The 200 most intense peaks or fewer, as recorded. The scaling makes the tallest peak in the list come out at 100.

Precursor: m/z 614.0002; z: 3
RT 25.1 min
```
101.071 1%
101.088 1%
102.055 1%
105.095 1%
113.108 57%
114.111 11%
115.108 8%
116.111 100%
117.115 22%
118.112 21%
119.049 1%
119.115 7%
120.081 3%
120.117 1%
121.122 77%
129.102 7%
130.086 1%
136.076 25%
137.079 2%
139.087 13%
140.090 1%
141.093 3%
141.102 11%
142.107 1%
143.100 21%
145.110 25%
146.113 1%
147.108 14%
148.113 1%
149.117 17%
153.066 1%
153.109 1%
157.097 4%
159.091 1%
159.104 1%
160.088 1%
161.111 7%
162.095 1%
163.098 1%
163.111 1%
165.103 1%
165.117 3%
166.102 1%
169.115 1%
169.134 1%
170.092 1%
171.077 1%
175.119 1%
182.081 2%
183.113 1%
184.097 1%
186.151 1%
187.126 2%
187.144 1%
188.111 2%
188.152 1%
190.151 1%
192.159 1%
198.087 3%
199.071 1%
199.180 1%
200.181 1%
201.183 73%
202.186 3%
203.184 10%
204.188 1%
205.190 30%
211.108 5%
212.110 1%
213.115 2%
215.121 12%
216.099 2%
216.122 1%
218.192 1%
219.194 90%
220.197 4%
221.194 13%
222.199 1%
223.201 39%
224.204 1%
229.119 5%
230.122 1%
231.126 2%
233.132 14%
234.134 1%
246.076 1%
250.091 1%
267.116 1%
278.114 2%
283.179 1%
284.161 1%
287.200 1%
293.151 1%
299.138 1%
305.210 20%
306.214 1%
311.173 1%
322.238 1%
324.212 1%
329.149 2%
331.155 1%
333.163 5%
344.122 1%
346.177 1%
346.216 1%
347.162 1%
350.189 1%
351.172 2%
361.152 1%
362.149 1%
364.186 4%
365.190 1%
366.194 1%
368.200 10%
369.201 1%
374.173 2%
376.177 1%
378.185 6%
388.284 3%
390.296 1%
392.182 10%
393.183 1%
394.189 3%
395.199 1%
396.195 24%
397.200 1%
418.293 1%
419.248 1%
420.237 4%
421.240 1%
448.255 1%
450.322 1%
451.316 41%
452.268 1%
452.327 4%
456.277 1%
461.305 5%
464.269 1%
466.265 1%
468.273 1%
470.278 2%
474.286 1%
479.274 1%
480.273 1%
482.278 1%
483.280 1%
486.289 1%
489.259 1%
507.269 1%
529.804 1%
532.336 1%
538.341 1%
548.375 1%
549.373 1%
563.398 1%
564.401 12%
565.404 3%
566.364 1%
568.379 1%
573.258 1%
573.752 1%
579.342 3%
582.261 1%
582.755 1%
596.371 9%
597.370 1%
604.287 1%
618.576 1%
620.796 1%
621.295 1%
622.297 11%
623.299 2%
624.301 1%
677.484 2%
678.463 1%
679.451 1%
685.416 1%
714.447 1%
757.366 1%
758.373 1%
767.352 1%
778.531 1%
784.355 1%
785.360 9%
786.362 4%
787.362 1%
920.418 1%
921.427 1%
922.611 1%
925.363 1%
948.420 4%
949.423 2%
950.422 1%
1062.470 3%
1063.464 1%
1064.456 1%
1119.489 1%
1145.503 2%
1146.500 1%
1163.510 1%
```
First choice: (+304.21)-DSDYYNTLLK(+304.21), 0.99
Modifications: an iTRAQ 8-plex tag on the N-terminus and an iTRAQ 8-plex tag on K10
Elemental formula: C69[13C]14H130N18[15N]2O26
Theoretical neutral mass: 1838.9876 Da
Cleavages seen: 9 of 9
Precursor neutral mass: 1838.979 Da
Residues whose order the peaks leave open: none
Explained peaks:
113.11,reporter ion
114.11,reporter ion
115.11,reporter ion
116.11,reporter ion
117.12,reporter ion
118.11,reporter ion
119.12,reporter ion
120.12,reporter ion
121.12,reporter ion
136.08,imm Y
137.08,imm Y isotope
305.21,cleaved tag
306.21,cleaved tag isotope
420.24,b1
421.24,b1 isotope
451.32,y1
479.27,a2
480.27,a2 isotope
489.26,b2-18
507.27,b2
564.40,y2
565.40,y2 isotope
604.29,b3-18
622.30,b3
623.30,b3 isotope
624.30,b3 2nd isotope
677.48,y3
757.37,a4
758.37,a4 isotope
767.35,b4-18
778.53,y4
785.36,b4
786.36,b4 isotope
787.36,b4 2nd isotope
948.42,b5
949.42,b5 isotope
950.42,b5 2nd isotope
1062.47,b6
1145.50,b7-18
1146.50,b7-18 isotope
1163.51,b7

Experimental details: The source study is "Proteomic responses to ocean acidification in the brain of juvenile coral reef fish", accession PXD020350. The sample was obtained from Acanthochromis polyacanthus. Experimental condition: material: whole brain; time: juvenile, 5 weeks old; extract: protein, tryptic peptides, SCX fractionated; mixed channels: control and elevated CO2 (short-term, long-term, inter-generational) for sensitive and tolerant parental phenotypes. The protease here was trypsin. Measured on Q Exactive HF.